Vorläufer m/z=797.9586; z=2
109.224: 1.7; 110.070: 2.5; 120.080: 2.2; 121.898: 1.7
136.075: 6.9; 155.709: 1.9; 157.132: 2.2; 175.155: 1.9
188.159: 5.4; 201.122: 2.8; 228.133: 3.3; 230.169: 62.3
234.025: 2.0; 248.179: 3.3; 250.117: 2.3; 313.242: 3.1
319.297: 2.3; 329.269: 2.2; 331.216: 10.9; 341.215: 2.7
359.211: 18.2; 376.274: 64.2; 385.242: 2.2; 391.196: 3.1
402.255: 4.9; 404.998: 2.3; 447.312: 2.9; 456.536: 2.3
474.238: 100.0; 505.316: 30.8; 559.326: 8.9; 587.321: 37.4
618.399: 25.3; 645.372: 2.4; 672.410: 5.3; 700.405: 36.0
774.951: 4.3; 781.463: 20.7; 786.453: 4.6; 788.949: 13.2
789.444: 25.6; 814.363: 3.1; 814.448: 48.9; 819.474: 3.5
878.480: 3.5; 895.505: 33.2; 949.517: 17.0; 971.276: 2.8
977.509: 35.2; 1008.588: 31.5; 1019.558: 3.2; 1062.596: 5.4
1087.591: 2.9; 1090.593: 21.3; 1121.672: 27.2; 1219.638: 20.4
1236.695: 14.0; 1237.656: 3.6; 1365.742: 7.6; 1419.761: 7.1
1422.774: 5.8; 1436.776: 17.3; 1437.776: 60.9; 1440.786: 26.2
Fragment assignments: 376.274 y1 | 505.316 y2 | 618.399 y3 | 781.463 y4 | 895.505 y5 | 1008.588 y6 | 1121.672 y7 | 1236.695 y8 | 359.211 b1 | 474.238 b2 | 587.321 b3 | 700.405 b4 | 814.448 b5 | 977.509 b6 | 1090.593 b7 | 1219.638 b8 | 878.480 y5-NH3 | 331.216 a1 | 559.326 a3 | 672.410 a4 | 786.453 a5 | 949.517 a6 | 1062.596 a7 | 788.949 prec-H2O^2 | 789.444 prec-NH3^2 | 228.133 LN internal | 341.215 ILN internal | 391.196 LNY internal | 136.075 imm. Y | 230.169 tag ion
First choice: [TMT6plex]-EDILNYLEK[TMT6plex]
Match probability: 99%
Other candidates: none
Modified residues: a TMT 6/10/11-plex tag on the N-terminus and a TMT 6/10/11-plex tag on K9
Molecular formula: C67[13C]8H121N13[15N]2O22
Calculated mass: 1593.9020 Da
Intensity explained: 78%
Bond coverage: 8 of 8
Protein: Dihydrolipoamide acetyltransferase component of pyruvate dehydrogenase complex (DBT, A0ABI7YYP4)
Position in protein: 210-218
Order not fixed by the main ion series: none

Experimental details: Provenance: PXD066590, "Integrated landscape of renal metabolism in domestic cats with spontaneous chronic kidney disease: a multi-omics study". Sample species: Felis catus. Sample details: material: kidney cortex. Digestion enzyme: trypsin. Measured on Orbitrap Fusion Lumos.